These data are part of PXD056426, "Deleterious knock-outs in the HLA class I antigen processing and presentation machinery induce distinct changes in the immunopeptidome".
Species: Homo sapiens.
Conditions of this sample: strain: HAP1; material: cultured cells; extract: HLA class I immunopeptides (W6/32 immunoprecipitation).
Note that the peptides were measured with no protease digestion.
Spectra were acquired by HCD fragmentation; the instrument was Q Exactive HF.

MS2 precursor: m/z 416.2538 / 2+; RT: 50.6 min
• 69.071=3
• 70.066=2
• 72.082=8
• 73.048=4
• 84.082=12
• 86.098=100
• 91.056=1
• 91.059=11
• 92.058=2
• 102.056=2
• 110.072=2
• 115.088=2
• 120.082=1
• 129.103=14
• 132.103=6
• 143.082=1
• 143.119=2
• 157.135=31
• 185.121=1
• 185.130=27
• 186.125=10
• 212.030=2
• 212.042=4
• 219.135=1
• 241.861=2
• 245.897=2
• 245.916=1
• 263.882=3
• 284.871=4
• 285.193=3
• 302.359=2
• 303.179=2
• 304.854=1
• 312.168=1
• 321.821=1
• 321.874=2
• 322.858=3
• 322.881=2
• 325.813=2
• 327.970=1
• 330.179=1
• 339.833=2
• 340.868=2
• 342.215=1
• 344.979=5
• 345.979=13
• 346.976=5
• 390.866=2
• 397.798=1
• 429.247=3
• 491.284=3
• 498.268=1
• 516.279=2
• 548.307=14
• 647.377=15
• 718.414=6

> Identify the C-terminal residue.
Residue: leucine or isoleucine (L/I).

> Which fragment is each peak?
132.103 (y1); 219.135 (y2); 491.284 (y5); 548.307 (y6); 647.377 (y7); 718.414 (y8); 185.130 (b2); 157.135 (a2); 186.125 (int. GK); 285.193 (int. VGK); 330.179 (int. GKGS); 342.215 (int. VGKG); 72.082 (immonium V); 84.082 (immonium K-NH3); 86.098 (immonium L/I)

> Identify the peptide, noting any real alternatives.
IAVGKGSSL
ID confidence: confident, 99%